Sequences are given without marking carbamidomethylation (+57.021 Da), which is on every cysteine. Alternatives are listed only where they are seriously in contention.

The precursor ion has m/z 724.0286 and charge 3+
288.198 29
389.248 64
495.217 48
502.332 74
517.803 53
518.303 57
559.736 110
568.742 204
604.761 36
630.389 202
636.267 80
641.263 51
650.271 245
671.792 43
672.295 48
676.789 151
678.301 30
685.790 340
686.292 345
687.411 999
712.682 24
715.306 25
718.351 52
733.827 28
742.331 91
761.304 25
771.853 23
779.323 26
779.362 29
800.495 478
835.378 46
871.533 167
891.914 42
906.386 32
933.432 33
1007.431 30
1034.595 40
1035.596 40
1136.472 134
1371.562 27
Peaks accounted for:
  389.25 y3
  502.33 y4
  630.39 y5
  687.41 y6
  800.50 y7
  871.53 y8
  1034.60 y9
  517.80 y9²⁺
  906.39 b8
  1007.43 b9
  1136.47 b10
  568.74 b10²⁺
  650.27 b11²⁺
  685.79 b12²⁺
  742.33 b13²⁺
  495.22 b9-H2O²⁺
  559.74 b10-H2O²⁺
  641.26 b11-H2O²⁺
  676.79 b12-H2O²⁺
  933.43 b17-NH3²⁺
  718.35 parent-NH3³⁺
  518.30 y9²⁺ isotope
  686.29 b12²⁺ isotope
  1035.60 y9 isotope
Sequence: VEM(ox)SKEDATEYALGQLTLR, high, 99%
Mods: oxidation on M3 | Formula: C92H152N24O34S | Theoretical neutral mass: 2169.0623 Da | Mass error: +0.7 ppm | Bonds covered: 9 of 18 | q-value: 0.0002 | Organism: Mycobacterium phage | Measured neutral mass: 2169.064 Da | Order not shown by the fragments: V1-A8, T17-R19

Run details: Origin (species): Mycobacterium phage Bxb1. Conditions of this sample: material: purified phage particles; extract: SDS lysate, S-trap tryptic digest. The digest was prepared with trypsin. The instrument was timsTOF Pro 2.